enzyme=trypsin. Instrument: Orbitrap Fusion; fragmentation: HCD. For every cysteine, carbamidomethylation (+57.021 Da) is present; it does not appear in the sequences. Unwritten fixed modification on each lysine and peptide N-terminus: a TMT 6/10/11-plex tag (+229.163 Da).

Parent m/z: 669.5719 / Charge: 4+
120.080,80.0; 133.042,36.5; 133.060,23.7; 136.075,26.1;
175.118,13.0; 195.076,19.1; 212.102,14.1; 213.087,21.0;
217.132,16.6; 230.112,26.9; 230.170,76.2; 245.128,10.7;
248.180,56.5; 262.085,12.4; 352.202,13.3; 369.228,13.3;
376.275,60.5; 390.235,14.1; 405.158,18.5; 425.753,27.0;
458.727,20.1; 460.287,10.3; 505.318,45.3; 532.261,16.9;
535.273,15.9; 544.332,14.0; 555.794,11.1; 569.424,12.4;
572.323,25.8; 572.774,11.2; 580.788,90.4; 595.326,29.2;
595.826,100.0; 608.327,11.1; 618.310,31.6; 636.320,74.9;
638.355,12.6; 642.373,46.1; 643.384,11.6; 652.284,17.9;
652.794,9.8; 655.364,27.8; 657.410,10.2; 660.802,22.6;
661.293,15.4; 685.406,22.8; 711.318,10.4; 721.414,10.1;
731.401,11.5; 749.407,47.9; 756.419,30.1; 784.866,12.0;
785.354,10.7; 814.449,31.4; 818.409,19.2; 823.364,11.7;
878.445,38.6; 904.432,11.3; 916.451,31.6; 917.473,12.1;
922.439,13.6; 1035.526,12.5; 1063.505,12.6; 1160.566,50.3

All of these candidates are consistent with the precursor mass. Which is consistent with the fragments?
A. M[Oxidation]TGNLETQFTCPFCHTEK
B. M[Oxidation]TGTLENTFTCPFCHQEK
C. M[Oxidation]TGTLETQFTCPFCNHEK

(C)

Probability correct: 99%
Ions assigned: 376.275 y1+, 505.318 y2+, 642.373 y3+, 756.419 y4+, 916.451 y5+, 458.727 y5++, 1063.505 y6+, 532.261 y6++, 1160.566 y7+, 580.788 y7++, 660.802 y8++, 711.318 y9++, 784.866 y10++, 535.273 b3+, 636.320 b4+, 749.407 b5+, 878.445 b6+, 652.284 y8-NH3++, 572.323 b4-CH4SO+, 618.310 b4-H2O+, 685.406 b5-CH4SO+, 731.401 b5-H2O+, 814.449 b6-CH4SO+, 608.327 a4+, 212.102 internal TQ-H2O, 217.132 internal PF-CO, 230.112 internal TQ, 245.128 internal PF, 262.085 internal TC, 405.158 internal CPF, 120.080 immonium F, 133.042 immonium C(cam), 230.170 cleaved tag